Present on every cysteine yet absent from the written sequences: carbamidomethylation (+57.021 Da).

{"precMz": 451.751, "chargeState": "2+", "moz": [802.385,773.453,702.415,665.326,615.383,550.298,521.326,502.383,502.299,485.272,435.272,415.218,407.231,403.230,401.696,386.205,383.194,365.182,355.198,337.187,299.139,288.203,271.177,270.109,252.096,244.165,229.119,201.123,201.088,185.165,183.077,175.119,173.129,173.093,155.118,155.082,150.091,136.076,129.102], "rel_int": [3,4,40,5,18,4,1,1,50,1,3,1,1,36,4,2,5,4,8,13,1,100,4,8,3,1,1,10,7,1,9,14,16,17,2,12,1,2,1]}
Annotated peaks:
175.119  y(1) +R
288.203  y(2) +I
403.230  y(3) +D
502.299  y(4) +V
615.383  y(5) +L
702.415  y(6) +S
773.453  y(7) +A
201.088  b(2) +EA
271.177  y(2)-NH3
386.205  y(3)-NH3
485.272  y(4)-NH3
183.077  b(2)-H2O
270.109  b(3)-H2O
383.194  b(4)-H2O
173.093  a(2)
173.129  internal-SL-CO
201.123  internal-SL
229.119  internal-DI
415.218  internal-SLVD
Likeliest peptide: EASLVDIR
Probability correct: 99%
Lower-ranked matches: n/a
Monoisotopic mass: 901.4869 Da
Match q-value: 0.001
Protein match: Nucleoprotein TPR (LOC113495827, A0A7E5VQQ7)
Location: 1476-1483
Taxon: Trichoplusia ni
Measured neutral mass: 901.487 Da

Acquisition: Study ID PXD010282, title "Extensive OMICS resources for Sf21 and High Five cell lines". The study covers Spodoptera frugiperda and Trichoplusia ni. Sample details: strain: High Five; material: cells; extract: tryptic peptides, high pH reversed-phase prefractionated; method: MaxQuant Andromeda peak list, HCD FTMS. The enzyme used for digestion was trypsin. Note that fragments of known charge are reported as if singly charged.